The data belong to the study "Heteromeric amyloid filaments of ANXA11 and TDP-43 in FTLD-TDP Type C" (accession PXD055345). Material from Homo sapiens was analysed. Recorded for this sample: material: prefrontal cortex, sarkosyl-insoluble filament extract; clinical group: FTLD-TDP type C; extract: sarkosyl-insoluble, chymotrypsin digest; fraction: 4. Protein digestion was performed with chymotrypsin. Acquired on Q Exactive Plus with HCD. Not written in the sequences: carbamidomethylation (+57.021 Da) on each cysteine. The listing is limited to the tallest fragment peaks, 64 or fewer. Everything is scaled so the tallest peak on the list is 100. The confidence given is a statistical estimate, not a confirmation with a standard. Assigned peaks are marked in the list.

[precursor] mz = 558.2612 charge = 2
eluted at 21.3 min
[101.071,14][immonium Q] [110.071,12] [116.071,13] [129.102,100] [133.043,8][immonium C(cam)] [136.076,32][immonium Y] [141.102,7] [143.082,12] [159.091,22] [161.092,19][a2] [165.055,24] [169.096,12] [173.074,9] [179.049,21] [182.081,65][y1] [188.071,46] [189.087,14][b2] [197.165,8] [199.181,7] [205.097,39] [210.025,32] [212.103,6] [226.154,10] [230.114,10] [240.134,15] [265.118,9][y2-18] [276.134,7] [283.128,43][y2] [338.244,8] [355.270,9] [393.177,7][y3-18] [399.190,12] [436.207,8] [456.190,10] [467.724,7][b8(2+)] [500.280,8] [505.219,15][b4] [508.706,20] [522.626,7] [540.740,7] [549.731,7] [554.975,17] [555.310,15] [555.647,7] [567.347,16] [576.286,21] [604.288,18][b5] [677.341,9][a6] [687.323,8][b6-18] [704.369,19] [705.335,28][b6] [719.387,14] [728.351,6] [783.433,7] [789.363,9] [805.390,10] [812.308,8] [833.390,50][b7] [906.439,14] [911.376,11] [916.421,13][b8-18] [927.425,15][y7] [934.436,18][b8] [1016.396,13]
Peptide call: STCRVTQTY
Reliability: 99%
Mods: only the fixed ones | Formula: C45H74N14O17S | Intensity explained: 36% | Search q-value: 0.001 | From protein: Alkyldihydroxyacetonephosphate synthase, peroxisomal (AGPS, O00116) | Order not fixed by the main ion series: S1-T2, C3-R4